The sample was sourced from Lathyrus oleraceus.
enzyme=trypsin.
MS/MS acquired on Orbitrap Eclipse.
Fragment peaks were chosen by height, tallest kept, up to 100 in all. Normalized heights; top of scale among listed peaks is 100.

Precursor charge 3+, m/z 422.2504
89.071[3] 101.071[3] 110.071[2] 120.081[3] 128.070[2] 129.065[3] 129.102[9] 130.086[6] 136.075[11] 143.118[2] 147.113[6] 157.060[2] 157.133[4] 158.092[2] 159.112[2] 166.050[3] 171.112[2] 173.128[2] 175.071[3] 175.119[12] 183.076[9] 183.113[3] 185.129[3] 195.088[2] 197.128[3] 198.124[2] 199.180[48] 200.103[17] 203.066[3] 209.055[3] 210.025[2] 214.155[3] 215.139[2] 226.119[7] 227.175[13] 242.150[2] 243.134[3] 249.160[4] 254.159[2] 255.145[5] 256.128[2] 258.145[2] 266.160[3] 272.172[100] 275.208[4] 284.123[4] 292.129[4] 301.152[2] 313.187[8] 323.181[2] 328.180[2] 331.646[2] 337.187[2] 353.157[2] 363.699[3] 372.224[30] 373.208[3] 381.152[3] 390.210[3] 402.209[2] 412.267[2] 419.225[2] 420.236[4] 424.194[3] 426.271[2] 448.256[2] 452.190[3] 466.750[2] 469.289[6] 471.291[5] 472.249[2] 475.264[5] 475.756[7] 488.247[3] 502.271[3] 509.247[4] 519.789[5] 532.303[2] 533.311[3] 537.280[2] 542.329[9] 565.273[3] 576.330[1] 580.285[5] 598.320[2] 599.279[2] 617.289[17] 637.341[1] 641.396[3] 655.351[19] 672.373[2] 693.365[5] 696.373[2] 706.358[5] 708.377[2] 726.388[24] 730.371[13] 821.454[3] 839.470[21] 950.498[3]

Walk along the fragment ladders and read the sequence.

The precursor ion (m/z 422.2504, charge 3+) has a neutral mass of 1263.729 Da.

From the C-terminus, the y series, with water plus one proton (19.018) as its origin:
y1 147.113: +128.095 = K
y2 275.208: +128.095 = K
y3 412.267: +137.059 = H
y4 469.289: +57.022 = G
y? 655.351: +186.062 = perhaps W, or A + D, or E + G (order unknown)
y? 726.388: +71.037 = A
y? 839.470: +113.082 = L/I
The whole peptide (MH+) lies 425.27 above the last y ion, matching residues not identified by this step

Series: b; read from: N-terminus; start: a proton (1.007):
b2 227.175: +226.168 = a mass that would fit L/I + L/I
b4 426.271: +199.096 = perhaps A + Q (order unknown)

From these steps alone: [226.168 Da][199.096 Da]LA[186.062 Da]GHKK. I and L are not distinguished.

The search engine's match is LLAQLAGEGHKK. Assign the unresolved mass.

LL weighs 226.168, for the gap of 226.168.
AQ weighs 199.096, for the gap of 199.096.
GE weighs 186.064, for the gap of 186.062.
Peptide mass: 1263.730 Da (calculated).

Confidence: 99%
Peak assignments: Imm-Q = 101.07 | Imm-H = 110.07 | y1-H2O = 129.10 | y1-NH3 = 130.09 | y1 = 147.11 | y3-NH3++ = 198.12 | a2 = 199.18 | b2 = 227.18 | internal LAG = 242.15 | y2 = 275.21 | internal LAQ = 313.19 | y9+++ = 323.18 | y6++ = 328.18 | y7++ = 363.70 | internal GEGH = 381.15 | y3 = 412.27 | y8++ = 420.24 | b4 = 426.27 | y4 = 469.29 | y9-H2O++ = 475.26 | y9-NH3++ = 475.76 | y10++ = 519.79 | y11++ = 576.33 | y6-H2O = 637.34 | y6 = 655.35 | y7-H2O = 708.38 | y7 = 726.39 | y8 = 839.47 | y9-NH3 = 950.50